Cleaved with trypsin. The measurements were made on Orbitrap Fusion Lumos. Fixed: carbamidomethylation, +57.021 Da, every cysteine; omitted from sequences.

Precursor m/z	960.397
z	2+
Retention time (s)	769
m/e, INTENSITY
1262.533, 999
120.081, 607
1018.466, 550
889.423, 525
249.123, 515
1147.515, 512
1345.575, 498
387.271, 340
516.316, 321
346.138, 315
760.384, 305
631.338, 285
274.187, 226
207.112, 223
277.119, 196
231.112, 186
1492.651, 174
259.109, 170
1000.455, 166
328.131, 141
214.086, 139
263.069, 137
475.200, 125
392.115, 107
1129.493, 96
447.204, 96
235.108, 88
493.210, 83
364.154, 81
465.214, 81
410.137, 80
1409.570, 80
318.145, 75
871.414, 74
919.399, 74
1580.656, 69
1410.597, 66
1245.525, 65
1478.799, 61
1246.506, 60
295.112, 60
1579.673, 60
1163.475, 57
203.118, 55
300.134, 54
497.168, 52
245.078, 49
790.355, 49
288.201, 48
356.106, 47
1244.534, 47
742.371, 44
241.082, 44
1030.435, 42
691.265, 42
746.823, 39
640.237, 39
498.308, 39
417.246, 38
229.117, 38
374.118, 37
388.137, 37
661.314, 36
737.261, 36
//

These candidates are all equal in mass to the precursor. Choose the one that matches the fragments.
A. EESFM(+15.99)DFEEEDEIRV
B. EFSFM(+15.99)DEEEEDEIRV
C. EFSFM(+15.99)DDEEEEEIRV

B (EFSFM(+15.99)DEEEEDEIRV).

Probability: 0.99
Interpreted peaks:
274.187  y2
387.271  y3
516.316  y4
631.338  y5
760.384  y6
889.423  y7
1018.466  y8
1147.515  y9
1262.533  y10
1409.570  y11
277.119  b2
364.154  b3
498.308  y4-H2O
742.371  y6-H2O
871.414  y7-H2O
1000.455  y8-H2O
1129.493  y9-H2O
1244.534  y10-H2O
1245.525  y10-NH3
1345.575  y11-CH4SO
1492.651  y12-CH4SO
1579.673  y13-CH4SO
259.109  b2-H2O
346.138  b3-H2O
493.210  b4-H2O
640.237  b5-H2O
249.123  a2
207.112  internal FS-CO
235.108  internal FS
245.078  internal DE
263.069  internal M(+15.99)D
295.112  internal FM(+15.99)
356.106  internal DEE-H2O
374.118  internal DEE
388.137  internal EEE
392.115  internal M(+15.99)DE
410.137  internal FM(+15.99)D
497.168  internal SFM(+15.99)D
120.081  immonium F